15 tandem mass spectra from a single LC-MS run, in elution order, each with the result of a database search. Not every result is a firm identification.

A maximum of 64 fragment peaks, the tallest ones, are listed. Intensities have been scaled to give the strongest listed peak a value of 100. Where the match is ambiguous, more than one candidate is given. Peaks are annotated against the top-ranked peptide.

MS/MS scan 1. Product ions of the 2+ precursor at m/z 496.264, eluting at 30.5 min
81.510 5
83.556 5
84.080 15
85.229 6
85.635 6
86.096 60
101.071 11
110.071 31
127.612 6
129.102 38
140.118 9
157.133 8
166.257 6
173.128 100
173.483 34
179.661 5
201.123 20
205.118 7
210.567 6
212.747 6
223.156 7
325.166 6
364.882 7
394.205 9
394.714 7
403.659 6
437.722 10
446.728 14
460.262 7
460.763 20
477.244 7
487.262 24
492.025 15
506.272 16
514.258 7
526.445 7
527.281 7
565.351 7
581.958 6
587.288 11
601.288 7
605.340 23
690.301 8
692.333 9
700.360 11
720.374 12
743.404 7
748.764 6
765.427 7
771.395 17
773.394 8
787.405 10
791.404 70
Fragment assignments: nothing assigned
Rank 1: no confident match
Precursor neutral mass: 990.513 Da

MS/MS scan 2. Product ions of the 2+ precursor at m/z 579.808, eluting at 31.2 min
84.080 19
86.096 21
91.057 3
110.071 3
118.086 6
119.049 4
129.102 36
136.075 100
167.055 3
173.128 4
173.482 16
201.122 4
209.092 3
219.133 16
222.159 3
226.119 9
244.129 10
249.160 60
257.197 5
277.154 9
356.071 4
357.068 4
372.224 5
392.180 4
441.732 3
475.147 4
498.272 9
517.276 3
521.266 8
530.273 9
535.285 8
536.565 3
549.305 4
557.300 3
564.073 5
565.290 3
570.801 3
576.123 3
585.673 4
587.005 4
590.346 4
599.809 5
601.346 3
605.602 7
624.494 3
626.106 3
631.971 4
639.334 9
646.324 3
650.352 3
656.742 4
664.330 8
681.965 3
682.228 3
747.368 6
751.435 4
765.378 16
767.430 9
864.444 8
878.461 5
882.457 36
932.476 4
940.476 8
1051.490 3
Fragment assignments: immonium K-17 (84.080), immonium L/I (86.096), y1 (118.086), immonium Y (136.075), y2-18 (201.122), y2 (219.133), internal DK (244.129), a2 (249.160), internal KK (257.197), b2 (277.154), internal DKK (372.224), b3 (392.180), y7^2 (441.732), y8^2 (498.272), b8^2 (521.266), internal DKKY (535.285), internal KKYE (549.305), parent-18^2 (570.801), y5 (639.334), y6 (767.430), y7-18 (864.444), y7 (882.457), b7 (940.476)
Rank 1: YIDKKYETV - 0.95
Modified residues: none; Calculated monoisotopic mass: 1157.5968 Da; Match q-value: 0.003; Species: Homo sapiens; Precursor neutral mass: 1157.601 Da

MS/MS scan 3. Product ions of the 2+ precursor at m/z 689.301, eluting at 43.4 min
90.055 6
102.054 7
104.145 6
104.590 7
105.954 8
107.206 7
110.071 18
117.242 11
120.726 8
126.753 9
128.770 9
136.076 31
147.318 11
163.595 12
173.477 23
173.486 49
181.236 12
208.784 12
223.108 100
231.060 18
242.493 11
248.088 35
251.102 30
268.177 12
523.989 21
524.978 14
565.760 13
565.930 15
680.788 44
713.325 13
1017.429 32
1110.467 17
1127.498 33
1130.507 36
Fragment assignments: nothing assigned
Rank 1: no reliable match
Precursor neutral mass: 1376.587 Da

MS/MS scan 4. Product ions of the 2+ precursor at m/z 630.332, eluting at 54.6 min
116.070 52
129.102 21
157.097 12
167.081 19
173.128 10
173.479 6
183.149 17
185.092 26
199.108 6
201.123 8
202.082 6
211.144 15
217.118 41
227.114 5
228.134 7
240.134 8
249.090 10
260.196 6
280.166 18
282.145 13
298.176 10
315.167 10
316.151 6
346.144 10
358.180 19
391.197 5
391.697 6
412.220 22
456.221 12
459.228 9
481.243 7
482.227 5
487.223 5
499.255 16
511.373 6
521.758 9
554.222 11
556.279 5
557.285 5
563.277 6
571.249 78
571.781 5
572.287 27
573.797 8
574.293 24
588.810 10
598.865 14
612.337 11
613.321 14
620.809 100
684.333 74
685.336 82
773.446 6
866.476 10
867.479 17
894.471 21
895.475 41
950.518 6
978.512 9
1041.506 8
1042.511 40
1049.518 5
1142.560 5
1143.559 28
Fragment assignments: a2 (183.149), b2 (211.144), y2 (260.196), b3 (358.180), a4 (459.228), b4 (487.223), y7 (773.446), y9 (1049.518)
Rank 1: PLM[+15.9949]EPSSIEKI - 0.40
Precursor neutral mass: 1258.649 Da
Another precursor seems to contribute: RSPDDIPLM[+15.9949]TP, charge 2, m/z 629.31; its peaks: y1 (116.070), y2 (217.118), b4 (456.221), b5 (571.249), y5 (574.293), b6 (684.333), b8 (894.471), b9 (1041.506)

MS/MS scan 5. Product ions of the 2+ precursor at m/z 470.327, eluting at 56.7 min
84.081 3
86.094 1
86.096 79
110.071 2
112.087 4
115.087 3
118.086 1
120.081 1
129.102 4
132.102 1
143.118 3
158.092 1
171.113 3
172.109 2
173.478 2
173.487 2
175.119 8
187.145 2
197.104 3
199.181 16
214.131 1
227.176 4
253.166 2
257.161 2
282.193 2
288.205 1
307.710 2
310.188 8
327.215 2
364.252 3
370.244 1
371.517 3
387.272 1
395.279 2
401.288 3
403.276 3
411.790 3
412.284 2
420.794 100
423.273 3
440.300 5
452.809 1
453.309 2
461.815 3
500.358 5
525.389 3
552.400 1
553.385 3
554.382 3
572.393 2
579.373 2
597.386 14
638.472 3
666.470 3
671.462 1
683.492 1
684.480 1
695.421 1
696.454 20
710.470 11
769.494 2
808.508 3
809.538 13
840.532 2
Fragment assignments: nothing assigned
Rank 1: unidentified
Precursor neutral mass: 938.639 Da

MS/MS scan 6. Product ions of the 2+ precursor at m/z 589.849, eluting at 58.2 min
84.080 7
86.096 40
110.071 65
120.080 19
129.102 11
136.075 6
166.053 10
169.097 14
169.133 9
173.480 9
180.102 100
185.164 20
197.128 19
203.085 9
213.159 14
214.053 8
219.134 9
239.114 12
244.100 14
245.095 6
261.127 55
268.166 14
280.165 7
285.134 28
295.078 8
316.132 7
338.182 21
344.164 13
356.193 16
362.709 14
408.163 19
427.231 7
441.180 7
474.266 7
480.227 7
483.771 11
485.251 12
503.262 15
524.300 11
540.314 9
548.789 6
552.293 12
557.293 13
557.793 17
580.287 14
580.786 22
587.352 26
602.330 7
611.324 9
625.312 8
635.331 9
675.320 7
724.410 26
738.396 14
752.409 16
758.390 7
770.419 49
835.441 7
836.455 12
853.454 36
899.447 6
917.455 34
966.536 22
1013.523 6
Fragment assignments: immonium L/I (86.096), immonium H (110.071), a2 (185.164), b2 (213.159), y6^2 (362.709), y7^2 (427.231), y8^2 (483.771), b9^2 (524.300), y9^2 (540.314), y5 (587.352), y6 (724.410), y7-18 (835.441), y7 (853.454), y8 (966.536)
Rank 1: VLLEHGLERL - 0.98
Modified residues: none; Calculated monoisotopic mass: 1177.6819 Da; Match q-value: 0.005; Species: Homo sapiens; Precursor neutral mass: 1177.683 Da

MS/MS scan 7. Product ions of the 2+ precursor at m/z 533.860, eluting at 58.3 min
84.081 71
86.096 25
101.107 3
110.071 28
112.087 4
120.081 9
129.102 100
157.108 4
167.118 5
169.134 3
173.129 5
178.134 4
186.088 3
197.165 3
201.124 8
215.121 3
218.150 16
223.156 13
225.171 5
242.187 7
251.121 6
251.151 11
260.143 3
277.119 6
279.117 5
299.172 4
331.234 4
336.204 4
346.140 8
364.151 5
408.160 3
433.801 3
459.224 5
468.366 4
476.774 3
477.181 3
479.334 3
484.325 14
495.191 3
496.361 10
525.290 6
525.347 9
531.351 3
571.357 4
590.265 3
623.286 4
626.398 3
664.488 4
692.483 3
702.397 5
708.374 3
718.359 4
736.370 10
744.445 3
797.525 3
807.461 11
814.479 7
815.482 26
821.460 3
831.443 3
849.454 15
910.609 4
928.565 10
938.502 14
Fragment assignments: immonium L/I (86.096), immonium R-17 (112.087), y2-18 (201.124), a4 (468.366), b4-17 (479.334), b4 (496.361), parent-17^2 (525.347), y5 (571.357), a6 (664.488), b6 (692.483), y7 (797.525), y8 (910.609)
Rank 1: RLLIPVRTV - 0.85
Modified residues: none; Calculated monoisotopic mass: 1065.7022 Da; Precursor neutral mass: 1065.705 Da

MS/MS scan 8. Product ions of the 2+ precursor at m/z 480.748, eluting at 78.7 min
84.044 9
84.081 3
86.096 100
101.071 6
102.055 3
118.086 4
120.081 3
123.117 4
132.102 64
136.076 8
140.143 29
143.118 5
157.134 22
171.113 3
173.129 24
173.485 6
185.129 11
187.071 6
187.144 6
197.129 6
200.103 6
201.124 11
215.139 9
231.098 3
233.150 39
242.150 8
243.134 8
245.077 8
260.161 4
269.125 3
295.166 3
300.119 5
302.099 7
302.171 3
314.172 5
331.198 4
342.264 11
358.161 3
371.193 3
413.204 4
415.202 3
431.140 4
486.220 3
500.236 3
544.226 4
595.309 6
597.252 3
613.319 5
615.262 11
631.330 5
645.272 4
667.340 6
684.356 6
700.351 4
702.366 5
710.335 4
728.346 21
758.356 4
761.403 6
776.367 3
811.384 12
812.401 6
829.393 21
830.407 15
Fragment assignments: immonium E-18 (84.044), immonium L/I (86.096), immonium E (102.055), y1 (132.102), internal LG-28 (143.118), a2 (157.134), internal LG (171.113), b2 (185.129), internal GE (187.071), y2-18 (215.139), y2 (233.150), b3 (242.150), internal EI (243.134), internal ED (245.077), internal GED (302.099), internal DEI (358.161), b4 (371.193), internal GEDE (431.140), b5 (486.220), b6-18 (597.252), b6 (615.262), a7 (700.351), b7-18 (710.335), b7 (728.346), y7-18 (758.356), y7 (776.367), b8-18 (811.384), b8 (829.393)
Rank 1: ALGEDEITL - 0.98
Modified residues: none; Calculated monoisotopic mass: 959.4811 Da; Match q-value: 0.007; Species: Homo sapiens; Precursor neutral mass: 959.481 Da
Another precursor seems to contribute: SLTESIAQL, charge 2, m/z 481.26; its peaks: b2 (201.124), y2 (260.161), b3 (302.171), y3 (331.198), b6 (631.330), b7 (702.366), y7 (761.403)

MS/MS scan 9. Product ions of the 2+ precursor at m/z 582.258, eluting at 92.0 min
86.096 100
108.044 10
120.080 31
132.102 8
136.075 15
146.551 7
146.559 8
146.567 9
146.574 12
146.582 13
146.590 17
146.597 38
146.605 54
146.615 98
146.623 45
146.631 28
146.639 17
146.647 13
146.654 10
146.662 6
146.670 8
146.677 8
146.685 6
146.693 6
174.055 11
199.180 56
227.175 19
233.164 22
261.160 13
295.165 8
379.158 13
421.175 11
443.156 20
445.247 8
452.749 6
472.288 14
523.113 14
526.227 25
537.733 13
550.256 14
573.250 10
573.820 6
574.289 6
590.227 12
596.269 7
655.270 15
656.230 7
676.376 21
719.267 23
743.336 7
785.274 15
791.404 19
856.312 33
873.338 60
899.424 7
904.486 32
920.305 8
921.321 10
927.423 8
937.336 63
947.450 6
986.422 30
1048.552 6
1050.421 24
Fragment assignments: nothing assigned
Rank 1: no peptide assigned
Precursor neutral mass: 1162.501 Da

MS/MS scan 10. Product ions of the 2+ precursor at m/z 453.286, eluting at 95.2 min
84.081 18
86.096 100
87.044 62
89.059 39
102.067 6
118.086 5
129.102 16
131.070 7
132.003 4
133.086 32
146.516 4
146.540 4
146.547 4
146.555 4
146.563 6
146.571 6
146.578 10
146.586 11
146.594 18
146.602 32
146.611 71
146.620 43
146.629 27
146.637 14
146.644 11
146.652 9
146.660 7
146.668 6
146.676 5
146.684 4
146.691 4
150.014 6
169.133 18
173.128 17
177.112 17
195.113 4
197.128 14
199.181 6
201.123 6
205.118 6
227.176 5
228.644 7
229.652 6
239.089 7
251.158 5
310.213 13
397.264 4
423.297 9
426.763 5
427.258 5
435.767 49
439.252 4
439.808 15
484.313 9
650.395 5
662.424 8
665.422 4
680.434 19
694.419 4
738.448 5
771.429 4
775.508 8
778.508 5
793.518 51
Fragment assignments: nothing assigned
Rank 1: not identified
Precursor neutral mass: 904.557 Da

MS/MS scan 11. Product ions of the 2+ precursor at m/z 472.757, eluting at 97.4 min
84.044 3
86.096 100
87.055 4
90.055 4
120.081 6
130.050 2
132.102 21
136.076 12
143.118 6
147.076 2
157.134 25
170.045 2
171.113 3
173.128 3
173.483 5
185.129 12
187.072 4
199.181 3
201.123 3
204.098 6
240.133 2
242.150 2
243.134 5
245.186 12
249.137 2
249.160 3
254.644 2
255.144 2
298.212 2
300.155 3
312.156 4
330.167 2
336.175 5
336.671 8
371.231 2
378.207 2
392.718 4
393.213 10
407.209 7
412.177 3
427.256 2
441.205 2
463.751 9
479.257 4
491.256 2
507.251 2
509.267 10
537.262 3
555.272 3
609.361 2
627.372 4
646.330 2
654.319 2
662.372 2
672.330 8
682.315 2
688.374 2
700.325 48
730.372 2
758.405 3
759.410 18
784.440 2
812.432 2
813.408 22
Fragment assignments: nothing assigned
Rank 1: no reliable match
Precursor neutral mass: 943.499 Da

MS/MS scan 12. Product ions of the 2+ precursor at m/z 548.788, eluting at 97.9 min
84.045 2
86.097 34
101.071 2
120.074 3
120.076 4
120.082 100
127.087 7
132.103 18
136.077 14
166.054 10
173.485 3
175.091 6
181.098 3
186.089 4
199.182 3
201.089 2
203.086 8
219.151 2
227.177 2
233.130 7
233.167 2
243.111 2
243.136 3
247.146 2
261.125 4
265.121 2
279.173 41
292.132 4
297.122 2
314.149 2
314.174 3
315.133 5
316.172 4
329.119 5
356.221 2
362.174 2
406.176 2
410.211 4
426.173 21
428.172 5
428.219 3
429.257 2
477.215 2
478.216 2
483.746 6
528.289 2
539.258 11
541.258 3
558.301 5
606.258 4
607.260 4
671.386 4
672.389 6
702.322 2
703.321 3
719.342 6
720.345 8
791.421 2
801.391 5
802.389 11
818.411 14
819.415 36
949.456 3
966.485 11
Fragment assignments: immonium E-18 (84.045), immonium L/I (86.097), immonium Q (101.071), immonium F (120.082), y1 (132.103), immonium Y (136.077), internal NA (186.089), internal AE (201.089), internal VF-28 (219.151), internal QN (243.111), internal EL (243.136), internal VF (247.146), y2 (279.173), b2 (292.132), internal NAE-18 (297.122), internal QNA (314.149), internal AEL (314.174), internal NAE (315.133), b3 (406.176), internal NAEL (428.219), b4 (477.215), b5 (606.258), b6-17 (702.322), b6 (719.342), b7-17 (801.391), b7 (818.411)
Rank 1: YQNAELVFL - 0.98
Modified residues: none; Calculated monoisotopic mass: 1095.5601 Da; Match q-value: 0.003; Species: Homo sapiens; Precursor neutral mass: 1095.561 Da
Another precursor seems to contribute: AMLLEIPYM[+15.9949], charge 2, m/z 548.78; its peaks: y1 (166.054), b2 (203.086), b3 (316.172), y2 (329.119), y3 (426.173), b4 (429.257), y4 (539.258), b5 (558.301), b6 (671.386)

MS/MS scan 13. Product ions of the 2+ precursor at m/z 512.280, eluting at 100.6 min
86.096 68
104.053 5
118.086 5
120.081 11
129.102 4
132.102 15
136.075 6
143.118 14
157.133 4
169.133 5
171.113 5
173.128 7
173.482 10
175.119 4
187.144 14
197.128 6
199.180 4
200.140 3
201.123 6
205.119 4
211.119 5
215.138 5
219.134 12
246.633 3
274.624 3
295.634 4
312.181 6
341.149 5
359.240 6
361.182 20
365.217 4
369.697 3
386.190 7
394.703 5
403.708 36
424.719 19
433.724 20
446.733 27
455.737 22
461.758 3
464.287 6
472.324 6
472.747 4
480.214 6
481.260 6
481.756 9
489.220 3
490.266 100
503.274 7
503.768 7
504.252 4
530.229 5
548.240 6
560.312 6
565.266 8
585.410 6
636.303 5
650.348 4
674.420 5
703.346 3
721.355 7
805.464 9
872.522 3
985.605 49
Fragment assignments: nothing assigned
Rank 1: unassigned
Precursor neutral mass: 1022.545 Da

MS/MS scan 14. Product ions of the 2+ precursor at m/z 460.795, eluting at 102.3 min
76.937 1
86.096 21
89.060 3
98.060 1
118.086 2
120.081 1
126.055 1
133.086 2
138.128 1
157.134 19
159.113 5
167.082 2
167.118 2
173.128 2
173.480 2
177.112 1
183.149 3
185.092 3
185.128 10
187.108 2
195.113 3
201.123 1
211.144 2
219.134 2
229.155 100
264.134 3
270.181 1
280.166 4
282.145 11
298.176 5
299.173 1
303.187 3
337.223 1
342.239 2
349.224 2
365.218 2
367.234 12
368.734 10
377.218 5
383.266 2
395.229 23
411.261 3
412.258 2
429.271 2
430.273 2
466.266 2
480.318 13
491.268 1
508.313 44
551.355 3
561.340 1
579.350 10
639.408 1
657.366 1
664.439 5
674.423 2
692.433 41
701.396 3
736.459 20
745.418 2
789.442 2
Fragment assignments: immonium L/I (86.096), a2 (157.134), internal PS-18 (167.082), b2-18 (167.118), internal SL-28 (173.128), internal PS (185.092), b2 (185.128), internal PP (195.113), internal SL (201.123), y2-18 (211.144), y2 (229.155), internal PPS-18 (264.134), internal PSL-18 (280.166), internal PPS (282.145), internal PSL (298.176), y3 (342.239), internal LPPS (395.229), internal PSLI (411.261), b5 (466.266), internal PPSLI (508.313), a6 (551.355), b6-18 (561.340), b6 (579.350), y6 (639.408), a7 (664.439), b7-18 (674.423), b7 (692.433), y7 (736.459)
Rank 1: ALPPSLIPL - 0.85
Modified residues: none; Calculated monoisotopic mass: 919.5743 Da; Precursor neutral mass: 919.575 Da

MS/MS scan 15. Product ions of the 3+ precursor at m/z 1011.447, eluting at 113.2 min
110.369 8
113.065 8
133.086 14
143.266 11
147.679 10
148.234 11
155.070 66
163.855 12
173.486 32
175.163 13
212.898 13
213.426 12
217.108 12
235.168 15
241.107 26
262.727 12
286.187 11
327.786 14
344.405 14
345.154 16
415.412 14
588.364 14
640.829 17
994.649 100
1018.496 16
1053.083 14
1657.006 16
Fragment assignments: nothing assigned
Rank 1: no confident match
Precursor neutral mass: 3031.319 Da

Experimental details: The specimen is from Homo sapiens. Conditions of this sample: run type: fraction series; strain: SK-N-MC expressing HLA-A*02:01; material: cells; health: Ewing sarcoma; treatment: interferon gamma; dose: 100 IU/mL; time: 24 h; extract: HLA class I peptides (bb7.2 immunoprecipitation); fraction: 2. Note that the peptides were measured with no protease digestion. Instrument: Orbitrap Fusion, HCD.